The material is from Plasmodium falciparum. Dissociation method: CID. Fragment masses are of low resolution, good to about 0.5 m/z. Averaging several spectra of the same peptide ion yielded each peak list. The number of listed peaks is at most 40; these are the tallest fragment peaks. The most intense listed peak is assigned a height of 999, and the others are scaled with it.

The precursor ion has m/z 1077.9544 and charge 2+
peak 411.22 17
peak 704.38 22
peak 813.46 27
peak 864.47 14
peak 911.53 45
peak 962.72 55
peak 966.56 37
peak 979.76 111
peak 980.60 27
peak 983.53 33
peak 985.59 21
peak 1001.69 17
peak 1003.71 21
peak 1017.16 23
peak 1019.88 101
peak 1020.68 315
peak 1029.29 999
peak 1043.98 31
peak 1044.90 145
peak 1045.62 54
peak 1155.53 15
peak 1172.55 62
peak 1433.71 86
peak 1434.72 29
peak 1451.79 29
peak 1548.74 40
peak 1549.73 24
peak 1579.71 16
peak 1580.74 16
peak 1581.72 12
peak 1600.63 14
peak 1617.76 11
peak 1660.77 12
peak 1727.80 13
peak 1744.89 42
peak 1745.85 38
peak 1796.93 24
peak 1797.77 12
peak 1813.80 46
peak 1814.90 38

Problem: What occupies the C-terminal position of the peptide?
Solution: Lysine [K].

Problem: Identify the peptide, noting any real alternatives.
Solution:
* VNTYEDNFNFNEEKS(ph)PK (99%)

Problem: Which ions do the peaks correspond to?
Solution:
ion	m/z
y3 +S(ph)PK	411.22
y7	911.53
y9 +NF	1172.55
y11 +NF	1433.71
y12 +D	1548.74
b8	983.53
b14	1744.89
y7-H3PO4	813.46
y9-NH3	1155.53
y13-H3PO4	1579.71
y13-NH3	1660.77
y15-H2O^2+	962.72
y16-H3PO4^2+	979.76
b6-H2O	704.38
b8-NH3	966.56
b14-NH3	1727.80
b15-H3PO4	1813.80
y16-H2O^2+ or y16-NH3^2+	1019.88
precursor-H3PO4^2+	1029.29
y11 13C	1434.72
y12 13C	1549.73
y13-H3PO4 13C	1580.74
b14 13C	1745.85
b15-H3PO4 13C	1814.90